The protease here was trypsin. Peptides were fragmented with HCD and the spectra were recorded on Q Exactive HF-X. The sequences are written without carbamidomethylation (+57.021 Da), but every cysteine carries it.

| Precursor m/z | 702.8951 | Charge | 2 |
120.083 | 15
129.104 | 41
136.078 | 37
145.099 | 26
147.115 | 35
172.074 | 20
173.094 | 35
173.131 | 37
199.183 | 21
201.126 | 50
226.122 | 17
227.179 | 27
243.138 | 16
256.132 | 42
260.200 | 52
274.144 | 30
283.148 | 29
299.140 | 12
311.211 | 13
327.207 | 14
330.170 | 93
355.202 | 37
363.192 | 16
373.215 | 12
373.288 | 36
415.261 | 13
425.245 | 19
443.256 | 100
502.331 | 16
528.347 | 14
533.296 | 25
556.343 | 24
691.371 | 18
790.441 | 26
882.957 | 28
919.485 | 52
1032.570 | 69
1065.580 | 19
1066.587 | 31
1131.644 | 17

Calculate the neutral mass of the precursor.
Computed: 1403.776 Da. Method: (m/z − 1.00728) × 2.

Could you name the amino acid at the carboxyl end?
Lysine, written K.

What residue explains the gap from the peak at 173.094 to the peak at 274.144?
The peaks are 101.050 apart, matching threonine (T) with residue mass 101.048.

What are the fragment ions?
147.12 -> y1+ +K, 363.19 -> y3+ +SE, 691.37 -> y6+ +NTL, 790.44 -> y7+ +V, 919.49 -> y8+ +E, 1032.57 -> y9+ +I, 1131.64 -> y10+ +V, 173.09 -> b2+ +TA, 274.14 -> b3+ +T, 373.22 -> b4+ +V, 129.10 -> y1-H2O+, 256.13 -> b3-H2O+, 355.20 -> b4-H2O+, 145.10 -> a2+, 330.17 -> int. LSE, 443.26 -> int. TVIE

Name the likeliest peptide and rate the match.
TATVIEVNTLSEK
Probability correct: 99%

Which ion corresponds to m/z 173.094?
The signal at m/z 173.094 corresponds to b2+, namely the first 2 residues (TA), charge 1+.

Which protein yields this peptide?
DNA polymerase III subunit delta (holA, A0AAW9JTY9, Carnobacterium maltaromaticum), residues 138 to 150.

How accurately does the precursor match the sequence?
Theory gives m/z 702.8827; the error is then +17.7 ppm.

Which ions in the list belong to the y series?
y1, y3, y6, y7, y8, y9 and y10.